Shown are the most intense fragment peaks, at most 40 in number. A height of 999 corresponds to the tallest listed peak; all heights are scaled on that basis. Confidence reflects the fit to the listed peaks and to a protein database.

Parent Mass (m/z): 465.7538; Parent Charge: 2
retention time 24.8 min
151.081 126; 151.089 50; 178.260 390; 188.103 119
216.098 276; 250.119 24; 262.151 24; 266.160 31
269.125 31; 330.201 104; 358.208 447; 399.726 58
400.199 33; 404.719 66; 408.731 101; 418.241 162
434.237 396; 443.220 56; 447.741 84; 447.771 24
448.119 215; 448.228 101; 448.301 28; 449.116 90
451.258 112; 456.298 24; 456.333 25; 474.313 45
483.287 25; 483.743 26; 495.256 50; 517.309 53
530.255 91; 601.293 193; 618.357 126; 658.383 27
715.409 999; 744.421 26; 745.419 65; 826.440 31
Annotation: 262.15: y2 +SR, 418.24: y4 +GV, 517.31: y5 +V, 618.36: y6 +T, 715.41: y7 +P, 358.21: y7(2+), 408.73: y8(2+) +T, 216.10: b2 +NT, 399.73: y8-18(2+), 495.26: b5-18, 188.10: a2
Hits:
1. NTPTVGVSR, 0.99
Theoretical neutral mass: 929.4930 Da
Precursor error: +0.0 ppm
Backbone bonds with an ion: 6 of 8
Species: Homo sapiens
Stretches of unproven order: G6-V7, S8-R9

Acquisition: This one is from Homo sapiens. The workflow contained no protease digestion step. Acquisition details: instrument Orbitrap Fusion Lumos, fragmentation CID.